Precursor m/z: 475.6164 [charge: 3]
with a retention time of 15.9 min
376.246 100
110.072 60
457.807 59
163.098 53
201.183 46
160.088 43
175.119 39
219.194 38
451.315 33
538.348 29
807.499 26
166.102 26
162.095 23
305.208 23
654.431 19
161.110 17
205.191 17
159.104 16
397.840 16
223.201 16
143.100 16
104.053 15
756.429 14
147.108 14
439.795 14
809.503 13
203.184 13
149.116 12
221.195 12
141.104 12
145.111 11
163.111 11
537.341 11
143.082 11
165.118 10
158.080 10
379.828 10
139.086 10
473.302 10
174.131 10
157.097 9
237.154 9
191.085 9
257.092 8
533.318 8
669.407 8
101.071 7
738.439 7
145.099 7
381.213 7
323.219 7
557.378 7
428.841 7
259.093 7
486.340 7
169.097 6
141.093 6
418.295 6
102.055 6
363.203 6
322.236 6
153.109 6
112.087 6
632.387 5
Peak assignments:
451.32  y1
538.35  y2
756.43  y4
376.25  b1
473.30  b2
738.44  b5-H2O
104.05  imm(M)
Best match: (+304.21)-APPVSMSK(+304.21) (high)
Modified residues: an iTRAQ 8-plex tag on the N-terminus and an iTRAQ 8-plex tag on K8
Calculated monoisotopic mass: 1423.8318 Da
Precursor error: -3.1 ppm
Neutral mass: 1423.827 Da

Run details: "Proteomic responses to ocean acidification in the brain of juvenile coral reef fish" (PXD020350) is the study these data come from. Source organism: Acanthochromis polyacanthus. The study examines how elevated CO2 (short-term, long-term developmental and inter-generational exposure) affects the brain proteome of 5-week-old juvenile spiny damselfish whose parents were either behaviourally sensitive or tolerant to elevated CO2. Pools of three brains per treatment and parental phenotype were labelled with iTRAQ 8-plex, giving two experiments (two family lines) each mixing four CO2 treatments for two parental phenotypes. Conditions of this sample: material: whole brain; time: juvenile, 5 weeks old; extract: protein, tryptic peptides, SCX fractionated; mixed channels: control and elevated CO2 (short-term, long-term, inter-generational) for sensitive and tolerant parental phenotypes. The protein sample was treated with trypsin for digestion. MS/MS acquired on Q Exactive HF.